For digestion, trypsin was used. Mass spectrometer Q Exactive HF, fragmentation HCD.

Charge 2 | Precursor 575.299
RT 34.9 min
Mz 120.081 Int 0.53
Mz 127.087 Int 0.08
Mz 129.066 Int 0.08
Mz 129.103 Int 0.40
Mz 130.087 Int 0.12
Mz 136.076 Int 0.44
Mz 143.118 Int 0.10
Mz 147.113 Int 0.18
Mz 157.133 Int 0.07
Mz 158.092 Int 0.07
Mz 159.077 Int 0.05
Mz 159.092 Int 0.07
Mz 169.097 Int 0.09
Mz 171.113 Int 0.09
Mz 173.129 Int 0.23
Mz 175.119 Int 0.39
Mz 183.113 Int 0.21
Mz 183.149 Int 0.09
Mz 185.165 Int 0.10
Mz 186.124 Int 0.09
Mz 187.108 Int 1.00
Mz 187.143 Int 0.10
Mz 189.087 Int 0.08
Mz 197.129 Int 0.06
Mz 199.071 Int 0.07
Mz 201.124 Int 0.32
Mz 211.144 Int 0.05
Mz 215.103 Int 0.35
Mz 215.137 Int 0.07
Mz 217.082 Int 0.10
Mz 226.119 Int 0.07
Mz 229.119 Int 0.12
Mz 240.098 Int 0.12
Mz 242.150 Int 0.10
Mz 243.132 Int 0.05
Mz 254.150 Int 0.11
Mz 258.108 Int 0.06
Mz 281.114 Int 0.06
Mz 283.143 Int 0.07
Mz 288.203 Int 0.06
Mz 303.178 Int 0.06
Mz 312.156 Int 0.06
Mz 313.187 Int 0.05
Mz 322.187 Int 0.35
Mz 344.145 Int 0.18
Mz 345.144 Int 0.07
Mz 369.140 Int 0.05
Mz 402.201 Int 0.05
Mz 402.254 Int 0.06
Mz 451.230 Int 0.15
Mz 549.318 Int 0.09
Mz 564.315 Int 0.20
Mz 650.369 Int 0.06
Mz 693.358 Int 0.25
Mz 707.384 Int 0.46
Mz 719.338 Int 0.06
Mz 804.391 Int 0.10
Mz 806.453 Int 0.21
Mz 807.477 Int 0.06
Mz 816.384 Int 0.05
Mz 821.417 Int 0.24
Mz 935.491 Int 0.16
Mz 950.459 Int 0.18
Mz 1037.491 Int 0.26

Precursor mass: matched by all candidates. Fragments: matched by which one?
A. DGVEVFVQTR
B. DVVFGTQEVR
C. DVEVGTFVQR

C (DVEVGTFVQR).

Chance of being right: 99%
Fragment annotation: 120.081 is F immonium | 158.092 is y1-NH3 | 175.119 is y1 | 187.108 is a2 | 215.103 is b2 | 303.178 is y2 | 344.145 is b3 | 549.318 is y4 | 650.369 is y5 | 707.384 is y6 | 806.453 is y7 | 935.491 is y8